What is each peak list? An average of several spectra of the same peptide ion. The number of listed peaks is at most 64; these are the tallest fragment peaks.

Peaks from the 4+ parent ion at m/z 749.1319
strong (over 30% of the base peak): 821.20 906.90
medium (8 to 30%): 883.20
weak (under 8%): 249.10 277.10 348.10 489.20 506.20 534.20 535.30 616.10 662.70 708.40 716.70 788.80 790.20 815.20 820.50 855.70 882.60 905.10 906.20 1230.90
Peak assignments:
821.20  y23+++
883.20  y24+++
906.90  y25+++
277.10  b2
348.10  b3
534.20  b4
249.10  a2
506.20  a4
535.30  b4 13C
Likeliest peptide: YIAWPLQGWQATFGGGDHPPKSDLVPR (prob. 90%)
Formula: C140H201N37O37
Bond coverage: 3 of 26
Order not fixed by the main ion series: Y1-I2, P5-R27

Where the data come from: The sample derives from Homo sapiens. Fragmented using CID. MS2 resolution: low (0.5 m/z tolerance).